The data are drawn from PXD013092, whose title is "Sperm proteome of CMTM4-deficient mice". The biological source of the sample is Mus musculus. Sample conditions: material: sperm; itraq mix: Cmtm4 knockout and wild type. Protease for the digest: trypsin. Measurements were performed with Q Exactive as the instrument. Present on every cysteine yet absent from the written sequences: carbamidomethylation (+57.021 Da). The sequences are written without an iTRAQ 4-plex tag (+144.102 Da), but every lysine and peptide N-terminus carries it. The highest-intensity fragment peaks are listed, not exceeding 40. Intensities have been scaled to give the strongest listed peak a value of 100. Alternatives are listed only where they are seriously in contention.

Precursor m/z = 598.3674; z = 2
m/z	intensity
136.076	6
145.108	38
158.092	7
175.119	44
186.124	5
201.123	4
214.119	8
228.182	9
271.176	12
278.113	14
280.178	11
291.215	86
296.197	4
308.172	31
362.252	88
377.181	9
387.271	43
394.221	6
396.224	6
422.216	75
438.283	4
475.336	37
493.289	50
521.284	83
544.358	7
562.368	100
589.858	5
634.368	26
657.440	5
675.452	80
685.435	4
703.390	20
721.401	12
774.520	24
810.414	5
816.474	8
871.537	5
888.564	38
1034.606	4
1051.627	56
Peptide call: YNVLSLAK (99%)
Mods: only the fixed ones | Intensity explained: 79% | From protein: Acrosin-binding protein (Acrbp, Q3V140) | Residues: 512-519 | Observed mass: 1194.720 Da | Stretches of unproven order: none
Interpreted peaks:
- Y immonium, 136.08
- tag ion, 145.11
- internal NV-CO, 186.12
- internal LS, 201.12
- internal NV, 214.12
- a1, 280.18
- y1, 291.22
- b1, 308.17
- y2, 362.25
- a2, 394.22
- b2, 422.22
- y3, 475.34
- a3, 493.29
- b3, 521.28
- y4-H2O, 544.36
- y4, 562.37
- precursor-NH3²⁺, 589.86
- b4, 634.37
- y5-H2O, 657.44
- y5, 675.45
- b5-H2O, 703.39
- b5, 721.40
- y6, 774.52
- b6-H2O, 816.47
- y7-NH3, 871.54
- y7, 888.56